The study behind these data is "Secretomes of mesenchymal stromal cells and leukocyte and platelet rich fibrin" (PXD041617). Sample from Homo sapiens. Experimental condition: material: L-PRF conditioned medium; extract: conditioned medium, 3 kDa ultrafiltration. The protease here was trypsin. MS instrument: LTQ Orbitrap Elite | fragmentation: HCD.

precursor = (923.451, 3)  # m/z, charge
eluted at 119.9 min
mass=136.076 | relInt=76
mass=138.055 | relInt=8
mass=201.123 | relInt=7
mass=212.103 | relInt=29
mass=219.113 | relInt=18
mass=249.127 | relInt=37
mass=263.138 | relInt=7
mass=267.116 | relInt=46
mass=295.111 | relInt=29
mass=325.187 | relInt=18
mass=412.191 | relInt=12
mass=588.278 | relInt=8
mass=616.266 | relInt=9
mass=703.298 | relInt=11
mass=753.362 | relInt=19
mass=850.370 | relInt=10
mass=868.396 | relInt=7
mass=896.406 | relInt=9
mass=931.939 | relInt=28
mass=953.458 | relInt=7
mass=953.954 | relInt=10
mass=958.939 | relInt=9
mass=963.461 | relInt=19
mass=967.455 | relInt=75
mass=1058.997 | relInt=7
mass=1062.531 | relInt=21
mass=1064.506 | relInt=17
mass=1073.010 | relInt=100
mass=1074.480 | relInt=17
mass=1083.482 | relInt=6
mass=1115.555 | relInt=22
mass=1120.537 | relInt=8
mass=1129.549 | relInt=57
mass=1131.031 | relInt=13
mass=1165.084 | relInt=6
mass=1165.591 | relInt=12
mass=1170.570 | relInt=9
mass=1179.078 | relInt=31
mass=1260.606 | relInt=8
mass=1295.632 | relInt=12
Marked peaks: Imm-Y 136.076, int(LS) 201.123, int(PN) 212.103, y2+ 249.127, int(VY) 263.138, int(YM-CO) 267.116, int(YM) 295.111, int(PNL) 325.187, y3+ 412.191, a5+ 588.278, b5+ 616.266, b6+ 703.298, b7+ 850.370, b16++ 931.939, b17-NH3++ 958.939, b8+ 963.461, b17++ 967.455, b9+ 1062.531, b19-NH3++ 1064.506, b19++ 1073.010, b20-H2O++ 1120.537, b20++ 1129.549, b21-NH3++ 1170.570, b21++ 1179.078, b22++ 1260.606
Proposed sequence: YLSDHSFLVSQGDREQAPNLVYMV
Posterior probability: 0.90
Could also be: none in contention
PTMs: none
Elemental formula: C123H186N32O39S
Calculated mass: 2767.3276 Da
Bonds covered: 11 of 23
Observed mass: 2767.331 Da